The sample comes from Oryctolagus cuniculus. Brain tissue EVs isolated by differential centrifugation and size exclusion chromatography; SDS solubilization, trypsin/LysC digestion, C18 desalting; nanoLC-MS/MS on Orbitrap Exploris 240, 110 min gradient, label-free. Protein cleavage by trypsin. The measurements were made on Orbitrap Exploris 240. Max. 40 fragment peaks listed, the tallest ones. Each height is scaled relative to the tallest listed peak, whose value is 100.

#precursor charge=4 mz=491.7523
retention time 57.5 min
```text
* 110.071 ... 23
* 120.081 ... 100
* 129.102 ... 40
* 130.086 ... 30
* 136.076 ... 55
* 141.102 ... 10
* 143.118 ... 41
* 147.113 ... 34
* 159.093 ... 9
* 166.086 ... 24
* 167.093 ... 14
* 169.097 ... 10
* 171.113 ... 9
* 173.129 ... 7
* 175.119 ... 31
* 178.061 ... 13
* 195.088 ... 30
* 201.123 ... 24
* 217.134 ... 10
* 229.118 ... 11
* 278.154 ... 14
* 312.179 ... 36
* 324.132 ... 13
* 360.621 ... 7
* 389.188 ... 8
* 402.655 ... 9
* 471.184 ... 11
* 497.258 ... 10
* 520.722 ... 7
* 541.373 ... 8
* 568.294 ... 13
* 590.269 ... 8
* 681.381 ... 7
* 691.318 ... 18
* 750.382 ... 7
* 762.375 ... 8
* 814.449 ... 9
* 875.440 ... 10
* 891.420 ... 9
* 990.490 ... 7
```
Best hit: VEVRPMMFVALTYDHR
ID confidence: highly likely, 90%
Formula: C88H138N24O23S2 | Calculated monoisotopic mass: 1962.9808 Da | Error: -0.4 ppm | Explained intensity: 50% | Bond coverage: 7 of 15 | Protein: Dihydrolipoyllysine-residue succinyltransferase component of 2-oxoglutarate dehydrogenase complex, mitochondrial (DLST, G1T9T5) | Position in protein: 483-498 | Observed mass: 1962.980 Da
Annotated peaks:
```text
* 110.071 ... 23 "imm(H)"
* 120.081 ... 100 "imm(F)"
* 129.102 ... 40 "unassigned"
* 130.086 ... 30 "unassigned"
* 136.076 ... 55 "imm(Y)"
* 141.102 ... 10 "unassigned"
* 143.118 ... 41 "internal-VA-CO"
* 147.113 ... 34 "unassigned"
* 159.093 ... 9 "unassigned"
* 166.086 ... 24 "unassigned"
* 167.093 ... 14 "unassigned"
* 169.097 ... 10 "unassigned"
* 171.113 ... 9 "internal-VA"
* 173.129 ... 7 "unassigned"
* 175.119 ... 31 "y1"
* 178.061 ... 13 "unassigned"
* 195.088 ... 30 "unassigned"
* 201.123 ... 24 "a2"
* 217.134 ... 10 "unassigned"
* 229.118 ... 11 "b2"
* 278.154 ... 14 "unassigned"
* 312.179 ... 36 "y2"
* 324.132 ... 13 "unassigned"
* 360.621 ... 7 "unassigned"
* 389.188 ... 8 "unassigned"
* 402.655 ... 9 "unassigned"
* 471.184 ... 11 "unassigned"
* 497.258 ... 10 "unassigned"
* 520.722 ... 7 "unassigned"
* 541.373 ... 8 "unassigned"
* 568.294 ... 13 "unassigned"
* 590.269 ... 8 "y4"
* 681.381 ... 7 "unassigned"
* 691.318 ... 18 "y5"
* 750.382 ... 7 "unassigned"
* 762.375 ... 8 "unassigned"
* 814.449 ... 9 "unassigned"
* 875.440 ... 10 "y7"
* 891.420 ... 9 "unassigned"
* 990.490 ... 7 "b8"
```